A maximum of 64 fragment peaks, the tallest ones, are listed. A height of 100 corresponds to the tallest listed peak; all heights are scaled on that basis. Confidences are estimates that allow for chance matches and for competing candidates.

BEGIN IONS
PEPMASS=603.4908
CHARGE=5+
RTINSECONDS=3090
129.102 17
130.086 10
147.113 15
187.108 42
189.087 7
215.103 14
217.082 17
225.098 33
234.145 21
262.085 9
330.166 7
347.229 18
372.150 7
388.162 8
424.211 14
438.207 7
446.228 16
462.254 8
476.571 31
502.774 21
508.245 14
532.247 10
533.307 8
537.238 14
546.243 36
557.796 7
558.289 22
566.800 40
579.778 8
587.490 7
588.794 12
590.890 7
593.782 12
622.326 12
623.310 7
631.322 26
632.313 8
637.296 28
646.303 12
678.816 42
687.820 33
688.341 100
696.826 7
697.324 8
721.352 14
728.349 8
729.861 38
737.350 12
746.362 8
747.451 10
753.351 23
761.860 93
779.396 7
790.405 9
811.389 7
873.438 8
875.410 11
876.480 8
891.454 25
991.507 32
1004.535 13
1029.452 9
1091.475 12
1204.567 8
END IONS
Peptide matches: {"SHYKDMLSELSTVM(ox)NEQITGRDDLSK": "confident, 99%"}
Formula: C125H205N35O47S2; Intensity explained: 74%; Bond coverage: 18 of 25; From protein: Dedicator of cytokinesis protein 10 (DOCK10, Q96BY6); Location: 2132-2157; Taxon: Homo sapiens
Fragment assignments:
y_1-H2O	129.102
y_1-NH3	130.086
y_1	147.113
int ST	189.087
int SE	217.082
b_2	225.098
y_2	234.145
int M(ox)N	262.085
int LSE	330.166
y_3	347.229
int NEQ	372.150
b_3	388.162
b_7++	438.207
y_8++	446.228
y_4	462.254
y_9++	502.774
y_13+++	508.245
b_9-H2O++	537.238
b_9++	546.243
y_10-H2O++	557.796
y_10-NH3++	558.289
y_10++	566.800
b_10-H2O++	593.782
y_11++	631.322
b_11-H2O++	637.296
b_11++	646.303
b_12-H2O++	687.820
y_12++	688.341
b_12++	696.826
b_12++ isotope	697.324
y_13-CH4SO++	729.861
b_13-H2O++	737.350
b_13++	746.362
y_13-NH3++	753.351
y_13++	761.860
y_14-CH4SO++	779.396
y_7	790.405
y_14++	811.389
y_8-H2O	873.438
b_7	875.410
y_8	891.454
y_9	1004.535
b_9	1091.475
b_10	1204.567

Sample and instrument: The sample under study is from Homo sapiens. The digest was prepared with trypsin. For these spectra the fragmentation method was HCD.